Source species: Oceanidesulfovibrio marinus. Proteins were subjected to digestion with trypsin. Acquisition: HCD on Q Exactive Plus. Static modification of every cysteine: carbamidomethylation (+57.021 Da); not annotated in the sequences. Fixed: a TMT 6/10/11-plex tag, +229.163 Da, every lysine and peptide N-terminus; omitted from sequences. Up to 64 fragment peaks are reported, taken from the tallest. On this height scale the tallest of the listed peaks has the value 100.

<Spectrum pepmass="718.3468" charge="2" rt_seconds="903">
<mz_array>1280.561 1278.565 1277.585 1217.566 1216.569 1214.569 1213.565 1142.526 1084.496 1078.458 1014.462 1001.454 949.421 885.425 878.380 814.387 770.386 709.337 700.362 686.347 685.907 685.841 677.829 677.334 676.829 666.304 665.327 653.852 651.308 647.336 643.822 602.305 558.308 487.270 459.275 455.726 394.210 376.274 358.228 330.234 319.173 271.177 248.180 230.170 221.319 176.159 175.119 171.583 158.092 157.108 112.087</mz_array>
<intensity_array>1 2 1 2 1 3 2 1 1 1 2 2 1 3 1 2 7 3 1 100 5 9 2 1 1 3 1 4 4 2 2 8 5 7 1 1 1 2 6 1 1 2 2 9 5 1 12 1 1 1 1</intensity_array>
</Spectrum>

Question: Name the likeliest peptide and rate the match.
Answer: QEAPDCAM(+15.99)LR
Conf.: confident, 99%

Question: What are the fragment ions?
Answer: R-NH3 immonium at 112.087; y1-H2O at 157.108; y1-NH3 at 158.092; y1 at 175.119; intact tag at 230.170; y2-NH3 at 271.177; a1 at 330.234; b1 at 358.228; a2 at 459.275; b2 at 487.270; b3 at 558.308; y5-CH4SO at 602.305; y5 at 666.304; p-CH4SO++ at 686.347; p-H2O++ at 709.337; b5 at 770.386; y7-CH4SO at 814.387; y7 at 878.380; y8-CH4SO at 885.425; y8 at 949.421; b7 at 1001.454; y9-CH4SO at 1014.462; y9 at 1078.458; b8-CH4SO at 1084.496

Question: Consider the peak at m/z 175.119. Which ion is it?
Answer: The m/z 175.119 peak is y1, meaning the last residue (R), charge 1+.

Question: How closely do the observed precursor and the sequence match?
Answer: Calc. m/z 718.3472, error -0.5 ppm.

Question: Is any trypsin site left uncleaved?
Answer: No site was missed.

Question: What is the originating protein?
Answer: UPF0173 metal-dependent hydrolase E8L03_19450 (E8L03_19450, A0ABX6NJV4), residues 212 to 221; number of other genes with the same peptide: 1.